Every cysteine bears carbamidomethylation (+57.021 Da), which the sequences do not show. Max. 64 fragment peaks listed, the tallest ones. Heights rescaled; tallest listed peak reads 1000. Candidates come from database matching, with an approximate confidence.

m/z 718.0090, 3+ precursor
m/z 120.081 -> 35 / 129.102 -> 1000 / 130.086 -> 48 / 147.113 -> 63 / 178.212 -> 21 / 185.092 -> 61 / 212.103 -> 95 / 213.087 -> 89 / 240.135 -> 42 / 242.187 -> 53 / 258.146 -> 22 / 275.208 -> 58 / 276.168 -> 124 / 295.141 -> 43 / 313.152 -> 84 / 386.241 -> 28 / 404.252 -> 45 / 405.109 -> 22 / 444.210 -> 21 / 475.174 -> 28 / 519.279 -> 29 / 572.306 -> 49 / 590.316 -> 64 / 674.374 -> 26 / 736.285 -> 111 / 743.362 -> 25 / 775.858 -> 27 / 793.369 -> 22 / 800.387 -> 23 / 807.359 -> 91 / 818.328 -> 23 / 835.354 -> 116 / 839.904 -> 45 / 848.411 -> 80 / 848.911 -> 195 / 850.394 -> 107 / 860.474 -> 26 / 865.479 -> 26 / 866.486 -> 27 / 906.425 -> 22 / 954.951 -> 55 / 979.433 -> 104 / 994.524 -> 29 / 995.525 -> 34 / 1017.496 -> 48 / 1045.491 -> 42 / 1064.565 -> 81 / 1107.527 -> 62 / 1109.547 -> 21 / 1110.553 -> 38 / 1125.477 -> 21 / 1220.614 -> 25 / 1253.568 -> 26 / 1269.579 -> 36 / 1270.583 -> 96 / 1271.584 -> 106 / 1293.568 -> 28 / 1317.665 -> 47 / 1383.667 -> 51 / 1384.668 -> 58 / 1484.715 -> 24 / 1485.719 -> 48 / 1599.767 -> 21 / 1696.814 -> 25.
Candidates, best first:
  (+42.01)-RCDFN(+0.98)VPLKEGSISDDTR: fairly confident
Modifications: acetylation on the N-terminus and deamidation on N5; Monoisotopic mass: 2150.9902 Da; Precursor mass error: +6.9 ppm; Neutral mass: 2151.005 Da
Peak labels: {"y2": 276.168, "b6": 835.354, "y8": 850.394, "y9": 979.433, "y10": 1107.527, "a8": 1017.496, "y12": 1317.665, "b8": 1045.491, "int. GSI-H2O": 240.135, "Imm-F": 120.081, "y11": 1220.614, "y7": 793.369, "int. GSI": 258.146}

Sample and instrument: Species: Borreliella burgdorferi. Recorded for this sample: run type: fraction series; strain: B31-5A4; extract: total proteome, high pH reversed-phase fractionation; fraction: fraction 11.